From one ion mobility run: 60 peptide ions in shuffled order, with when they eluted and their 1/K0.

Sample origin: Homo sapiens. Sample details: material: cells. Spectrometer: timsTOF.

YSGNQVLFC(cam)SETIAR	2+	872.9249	47.7	1.096
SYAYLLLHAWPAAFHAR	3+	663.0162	72.8	0.965
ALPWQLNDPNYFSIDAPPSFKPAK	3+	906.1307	77.2	1.004
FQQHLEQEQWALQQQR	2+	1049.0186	34.1	1.170
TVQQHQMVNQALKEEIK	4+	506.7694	23.9	0.828
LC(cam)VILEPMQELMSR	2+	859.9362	81.3	1.090
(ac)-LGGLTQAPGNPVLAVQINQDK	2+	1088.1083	69.4	1.277
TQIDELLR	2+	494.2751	42.6	0.855
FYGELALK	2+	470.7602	42.7	0.839
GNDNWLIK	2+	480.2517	38.2	0.815
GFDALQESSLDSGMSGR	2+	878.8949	47.1	1.101
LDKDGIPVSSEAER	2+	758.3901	19.0	1.030
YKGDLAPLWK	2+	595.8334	39.9	0.942
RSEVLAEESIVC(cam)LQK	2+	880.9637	42.0	1.115
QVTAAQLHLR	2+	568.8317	22.6	0.937
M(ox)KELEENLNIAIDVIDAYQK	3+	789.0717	77.1	0.959
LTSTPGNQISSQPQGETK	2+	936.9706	15.3	1.134
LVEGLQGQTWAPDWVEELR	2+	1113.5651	79.9	1.234
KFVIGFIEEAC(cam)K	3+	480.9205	53.7	0.782
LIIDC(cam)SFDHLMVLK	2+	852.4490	73.1	1.152
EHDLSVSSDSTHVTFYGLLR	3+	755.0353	56.3	0.930
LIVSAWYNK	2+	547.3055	46.6	0.887
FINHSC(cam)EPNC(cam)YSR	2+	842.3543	12.1	1.101
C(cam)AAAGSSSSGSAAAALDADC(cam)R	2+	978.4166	20.4	1.163
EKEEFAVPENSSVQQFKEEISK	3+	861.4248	47.0	0.977
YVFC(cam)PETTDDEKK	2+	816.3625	23.0	1.059
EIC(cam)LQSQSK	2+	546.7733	14.2	0.871
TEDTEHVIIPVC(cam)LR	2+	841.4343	50.8	1.096
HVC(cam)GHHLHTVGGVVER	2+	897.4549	7.3	1.137
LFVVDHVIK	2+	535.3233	41.5	0.913
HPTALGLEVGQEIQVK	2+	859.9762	46.1	1.126
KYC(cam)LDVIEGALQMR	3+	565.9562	63.0	0.871
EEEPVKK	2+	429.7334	5.4	0.772
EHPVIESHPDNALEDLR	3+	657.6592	32.7	0.870
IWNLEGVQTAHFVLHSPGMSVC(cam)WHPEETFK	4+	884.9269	71.0	1.114
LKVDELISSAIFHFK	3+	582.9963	78.1	0.905
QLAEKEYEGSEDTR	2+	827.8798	9.3	1.082
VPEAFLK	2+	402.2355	31.1	0.778
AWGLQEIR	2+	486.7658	43.9	0.837
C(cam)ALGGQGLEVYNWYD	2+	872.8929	74.5	1.088
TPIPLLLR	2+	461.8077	61.0	0.834
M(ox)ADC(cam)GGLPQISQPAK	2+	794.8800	30.4	1.014
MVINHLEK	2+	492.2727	14.7	0.875
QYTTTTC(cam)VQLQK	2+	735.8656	22.4	1.022
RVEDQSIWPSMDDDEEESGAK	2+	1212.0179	41.0	1.267
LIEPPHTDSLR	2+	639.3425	26.0	0.953
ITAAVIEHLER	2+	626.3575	37.2	0.994
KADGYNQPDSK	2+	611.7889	6.6	0.911
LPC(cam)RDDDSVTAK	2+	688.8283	8.8	0.978
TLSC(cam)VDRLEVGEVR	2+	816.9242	36.3	1.089
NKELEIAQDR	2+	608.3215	12.7	0.941
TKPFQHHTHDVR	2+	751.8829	6.5	1.036
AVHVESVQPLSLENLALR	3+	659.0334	64.0	0.847
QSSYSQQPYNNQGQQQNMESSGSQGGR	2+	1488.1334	13.9	1.314
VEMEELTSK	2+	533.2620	23.4	0.868
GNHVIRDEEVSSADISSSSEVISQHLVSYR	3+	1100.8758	48.2	1.299
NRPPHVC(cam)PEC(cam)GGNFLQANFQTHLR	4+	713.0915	40.9	0.985
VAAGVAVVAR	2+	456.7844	21.0	0.812
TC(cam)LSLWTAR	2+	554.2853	47.7	0.882
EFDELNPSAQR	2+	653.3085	28.9	0.951